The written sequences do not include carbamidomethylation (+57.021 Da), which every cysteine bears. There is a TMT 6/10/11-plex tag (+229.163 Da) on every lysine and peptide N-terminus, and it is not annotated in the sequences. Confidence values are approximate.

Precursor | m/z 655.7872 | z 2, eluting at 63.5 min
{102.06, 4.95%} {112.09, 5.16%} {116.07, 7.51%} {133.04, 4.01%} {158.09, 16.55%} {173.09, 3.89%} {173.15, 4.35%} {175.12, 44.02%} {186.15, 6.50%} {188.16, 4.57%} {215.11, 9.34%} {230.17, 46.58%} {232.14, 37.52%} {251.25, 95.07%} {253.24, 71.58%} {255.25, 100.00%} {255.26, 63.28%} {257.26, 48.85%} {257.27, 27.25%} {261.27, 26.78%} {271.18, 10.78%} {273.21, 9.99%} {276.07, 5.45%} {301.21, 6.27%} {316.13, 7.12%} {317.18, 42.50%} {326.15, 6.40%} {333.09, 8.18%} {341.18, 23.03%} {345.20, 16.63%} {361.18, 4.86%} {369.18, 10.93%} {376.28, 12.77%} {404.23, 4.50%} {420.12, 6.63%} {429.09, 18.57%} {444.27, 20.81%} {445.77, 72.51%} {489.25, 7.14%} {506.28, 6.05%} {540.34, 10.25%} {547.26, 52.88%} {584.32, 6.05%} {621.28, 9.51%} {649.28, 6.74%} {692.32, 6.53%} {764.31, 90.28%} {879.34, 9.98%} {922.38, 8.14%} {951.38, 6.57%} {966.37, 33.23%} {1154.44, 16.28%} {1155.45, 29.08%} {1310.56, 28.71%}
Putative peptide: DSGCDWEGR
Estimated confidence: high, 99%
Other contenders: n/a
PTMs: only the fixed ones
Intensity explained: 36%
Backbone bonds with an ion: 8 of 8
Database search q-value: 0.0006
Source protein: NEDD8-activating enzyme E1 catalytic subunit (A0A3Q2CD86)
Position in protein: 9-17
Observed mass: 1309.560 Da
Order taken from the database: none
Assigned peaks:
mz,ion
102.06,immonium E
112.09,immonium R-NH3
133.04,immonium C(cam)
158.09,y1-NH3
175.12,y1
215.11,y2-NH3
230.17,whole tag
232.14,y2
333.09,internal-GCD
345.20,b1
361.18,y3
404.23,a2
420.12,internal-SGCD
489.25,b3
547.26,y4
621.28,a4
649.28,b4
764.31,b5
879.34,y7
966.37,y8
1310.56,p

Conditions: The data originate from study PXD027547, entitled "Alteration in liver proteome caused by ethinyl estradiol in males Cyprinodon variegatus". Species sampled: Cyprinodon variegatus. Recorded for this sample: run type: fraction series; material: liver; sex: male; TMT mix: 5 ethinyl estradiol 100 ng/L pools and 5 solvent control (DMSO) pools; time: 7 days exposure. Proteins were subjected to digestion with trypsin. The instrument used was LTQ Orbitrap Elite.